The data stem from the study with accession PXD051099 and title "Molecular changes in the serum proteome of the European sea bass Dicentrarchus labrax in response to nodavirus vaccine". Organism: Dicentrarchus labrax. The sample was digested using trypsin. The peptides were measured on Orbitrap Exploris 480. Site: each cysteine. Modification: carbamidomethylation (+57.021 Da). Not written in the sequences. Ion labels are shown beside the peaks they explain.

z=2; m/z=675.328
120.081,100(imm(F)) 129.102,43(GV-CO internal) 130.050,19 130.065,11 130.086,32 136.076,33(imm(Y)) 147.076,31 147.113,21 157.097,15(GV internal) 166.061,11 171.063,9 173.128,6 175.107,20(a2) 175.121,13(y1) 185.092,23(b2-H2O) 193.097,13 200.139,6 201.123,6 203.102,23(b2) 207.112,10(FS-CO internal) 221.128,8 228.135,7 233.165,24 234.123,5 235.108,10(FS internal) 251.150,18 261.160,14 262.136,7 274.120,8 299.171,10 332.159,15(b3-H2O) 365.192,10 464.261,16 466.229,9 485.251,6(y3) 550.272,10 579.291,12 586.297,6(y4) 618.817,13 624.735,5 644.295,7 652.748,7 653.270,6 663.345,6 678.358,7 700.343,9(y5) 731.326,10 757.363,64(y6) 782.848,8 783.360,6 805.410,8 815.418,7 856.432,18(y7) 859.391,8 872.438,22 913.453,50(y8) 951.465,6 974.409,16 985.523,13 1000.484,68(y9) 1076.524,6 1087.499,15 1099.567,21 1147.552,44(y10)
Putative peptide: TTFSGVGNTFYR
Posterior probability: 99%
Modifications: none | Chemical formula: C61H88N16O19 | Explained intensity: 52% | Cleavages seen: 9 of 11 | Residues the ladder does not order: F10-Y11